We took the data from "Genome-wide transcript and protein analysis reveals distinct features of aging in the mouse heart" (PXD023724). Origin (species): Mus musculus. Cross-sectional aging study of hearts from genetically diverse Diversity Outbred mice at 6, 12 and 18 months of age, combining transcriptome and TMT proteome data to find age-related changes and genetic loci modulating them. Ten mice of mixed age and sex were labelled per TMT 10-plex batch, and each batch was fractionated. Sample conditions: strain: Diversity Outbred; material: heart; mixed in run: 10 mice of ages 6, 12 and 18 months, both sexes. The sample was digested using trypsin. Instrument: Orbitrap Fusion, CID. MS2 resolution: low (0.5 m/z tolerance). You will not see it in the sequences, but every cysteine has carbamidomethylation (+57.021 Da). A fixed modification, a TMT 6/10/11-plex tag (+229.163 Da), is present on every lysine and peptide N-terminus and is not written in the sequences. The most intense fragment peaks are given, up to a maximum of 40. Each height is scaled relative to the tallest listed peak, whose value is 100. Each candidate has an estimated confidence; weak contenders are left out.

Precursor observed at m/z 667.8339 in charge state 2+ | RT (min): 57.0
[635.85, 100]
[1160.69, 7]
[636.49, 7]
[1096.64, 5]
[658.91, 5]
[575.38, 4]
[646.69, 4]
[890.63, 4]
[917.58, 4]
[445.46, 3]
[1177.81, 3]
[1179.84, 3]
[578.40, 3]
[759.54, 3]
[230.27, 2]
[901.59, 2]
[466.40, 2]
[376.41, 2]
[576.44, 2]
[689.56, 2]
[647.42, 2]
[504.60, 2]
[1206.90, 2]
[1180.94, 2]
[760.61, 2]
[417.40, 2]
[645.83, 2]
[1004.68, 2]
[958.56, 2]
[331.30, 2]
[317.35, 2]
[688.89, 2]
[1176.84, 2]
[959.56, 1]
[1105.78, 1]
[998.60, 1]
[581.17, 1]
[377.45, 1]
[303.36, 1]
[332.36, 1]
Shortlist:
* TYM[+15.9949]LFGSDR - 90%
Matched intensity: 9%
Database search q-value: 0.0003
Source protein: Glutathione S-transferase kappa 1 (Gstk1, Q9DCM2)
Protein positions: 194-202
Protein's organism: Mus musculus
Assigned peaks: b5 (901.59); b6 +G (958.56); b8 +SD (1160.69); a2 (466.40); precursor-18^2+ (658.91)